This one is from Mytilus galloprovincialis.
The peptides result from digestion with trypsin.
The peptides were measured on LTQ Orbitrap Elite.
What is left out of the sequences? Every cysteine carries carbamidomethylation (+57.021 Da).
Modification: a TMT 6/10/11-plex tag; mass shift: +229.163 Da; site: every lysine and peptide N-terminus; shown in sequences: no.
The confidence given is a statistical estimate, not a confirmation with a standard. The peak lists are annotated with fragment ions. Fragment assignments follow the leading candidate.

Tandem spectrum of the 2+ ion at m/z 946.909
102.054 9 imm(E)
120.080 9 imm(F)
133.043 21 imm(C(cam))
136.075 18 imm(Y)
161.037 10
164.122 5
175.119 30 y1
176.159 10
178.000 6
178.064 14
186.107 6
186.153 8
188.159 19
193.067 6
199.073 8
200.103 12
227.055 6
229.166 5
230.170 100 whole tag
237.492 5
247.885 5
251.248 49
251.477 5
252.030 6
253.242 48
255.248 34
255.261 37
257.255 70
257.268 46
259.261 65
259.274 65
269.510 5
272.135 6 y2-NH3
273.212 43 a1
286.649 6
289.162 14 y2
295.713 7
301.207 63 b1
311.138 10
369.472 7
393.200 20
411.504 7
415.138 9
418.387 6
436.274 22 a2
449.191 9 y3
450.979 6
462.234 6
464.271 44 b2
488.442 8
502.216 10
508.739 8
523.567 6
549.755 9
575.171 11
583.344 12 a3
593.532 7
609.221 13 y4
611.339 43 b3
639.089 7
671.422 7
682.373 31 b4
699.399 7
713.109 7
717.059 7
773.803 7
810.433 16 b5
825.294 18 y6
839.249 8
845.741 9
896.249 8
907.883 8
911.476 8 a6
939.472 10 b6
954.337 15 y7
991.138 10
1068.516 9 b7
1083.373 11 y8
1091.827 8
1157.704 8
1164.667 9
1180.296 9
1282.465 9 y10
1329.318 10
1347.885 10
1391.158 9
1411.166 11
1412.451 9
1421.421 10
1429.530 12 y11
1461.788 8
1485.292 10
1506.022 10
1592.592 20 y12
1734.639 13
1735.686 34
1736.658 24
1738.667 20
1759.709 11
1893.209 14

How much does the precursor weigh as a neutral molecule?
In daltons, 1891.803, from (m/z − 1.00728) × 2.

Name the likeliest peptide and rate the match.
1. AYFAQEESECCNR (secure, 99%)

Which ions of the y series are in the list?
y1, y2, y3, y4, y6, y7, y8, y10, y11 and y12.